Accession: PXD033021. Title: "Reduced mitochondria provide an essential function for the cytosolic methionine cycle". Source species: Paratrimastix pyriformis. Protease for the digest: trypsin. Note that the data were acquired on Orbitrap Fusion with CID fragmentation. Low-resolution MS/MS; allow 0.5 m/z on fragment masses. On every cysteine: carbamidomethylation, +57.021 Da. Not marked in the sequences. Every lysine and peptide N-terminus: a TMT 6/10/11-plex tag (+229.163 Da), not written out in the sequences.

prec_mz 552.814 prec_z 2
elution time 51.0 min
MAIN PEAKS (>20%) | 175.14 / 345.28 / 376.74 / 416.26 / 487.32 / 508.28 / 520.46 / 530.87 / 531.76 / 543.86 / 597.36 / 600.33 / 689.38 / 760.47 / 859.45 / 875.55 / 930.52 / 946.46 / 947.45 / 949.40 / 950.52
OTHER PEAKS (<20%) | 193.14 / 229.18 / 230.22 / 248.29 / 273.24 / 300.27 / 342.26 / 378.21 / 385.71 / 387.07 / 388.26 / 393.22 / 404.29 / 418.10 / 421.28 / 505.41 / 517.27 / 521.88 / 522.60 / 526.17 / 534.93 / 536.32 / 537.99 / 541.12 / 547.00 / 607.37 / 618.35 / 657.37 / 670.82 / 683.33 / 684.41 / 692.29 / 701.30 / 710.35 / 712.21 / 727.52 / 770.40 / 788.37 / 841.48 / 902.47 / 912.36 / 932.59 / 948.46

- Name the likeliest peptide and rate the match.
  DAALTSAAR
Confidence in the match: high, 99%

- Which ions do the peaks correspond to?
  543.86,prec-H2O++
760.47,y8+
930.52,b8+
345.28,b1+ or y7++
600.33,b4+
416.26,b2+
859.45,b7+
487.32,b3+
175.14,y1+
689.38,y7+
788.37,b6+
770.40,b6-H2O+
505.41,y5+
701.30,b5+
841.48,b7-H2O+
618.35,y6+
683.33,b5-H2O+
229.18,y2-NH3+
388.26,a2+
404.29,y4+
300.27,y3-NH3+